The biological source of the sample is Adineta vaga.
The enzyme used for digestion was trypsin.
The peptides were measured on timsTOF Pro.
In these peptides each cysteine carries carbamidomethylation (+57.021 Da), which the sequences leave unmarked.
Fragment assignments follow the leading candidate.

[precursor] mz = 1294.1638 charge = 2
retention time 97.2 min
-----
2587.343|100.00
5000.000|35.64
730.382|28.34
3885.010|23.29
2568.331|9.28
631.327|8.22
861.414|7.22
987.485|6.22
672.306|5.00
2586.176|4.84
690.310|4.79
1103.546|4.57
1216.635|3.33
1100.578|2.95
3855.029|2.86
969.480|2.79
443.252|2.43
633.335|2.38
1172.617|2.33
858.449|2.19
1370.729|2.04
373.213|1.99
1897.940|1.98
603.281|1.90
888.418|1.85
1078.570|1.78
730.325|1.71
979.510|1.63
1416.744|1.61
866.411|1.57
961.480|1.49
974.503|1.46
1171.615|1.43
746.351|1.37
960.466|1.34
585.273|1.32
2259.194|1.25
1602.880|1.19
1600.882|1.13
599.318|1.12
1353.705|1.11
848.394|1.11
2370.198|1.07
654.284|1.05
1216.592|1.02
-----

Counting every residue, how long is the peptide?
A total of 23 residues.

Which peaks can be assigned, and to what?
373.213 [y_3]; 633.335 [y_5]; 730.382 [y_6]; 861.414 [y_7]; 974.503 [y_8]; 1103.546 [y_9]; 1216.635 [y_10]; 1416.744 [y_12]; 1600.882 [y_14]; 443.252 [b_4]; 603.281 [b_5]; 690.310 [b_6]; 888.418 [b_8]; 987.485 [b_9]; 1100.578 [b_10]; 1171.615 [b_11]; 2370.198 [y_21-NH3]; 585.273 [b_5-H2O]; 672.306 [b_6-H2O]; 969.480 [b_9-H2O]; 1353.705 [b_13-H2O]; 2587.343 [precursor]

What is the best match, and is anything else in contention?
LSEICSPTVLATVLEIMPPYPEK
ID confidence: 0.90
Lower-ranked matches: none close

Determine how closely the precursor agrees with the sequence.
Against the calculated m/z of 1294.1735, the error is -7.5 ppm.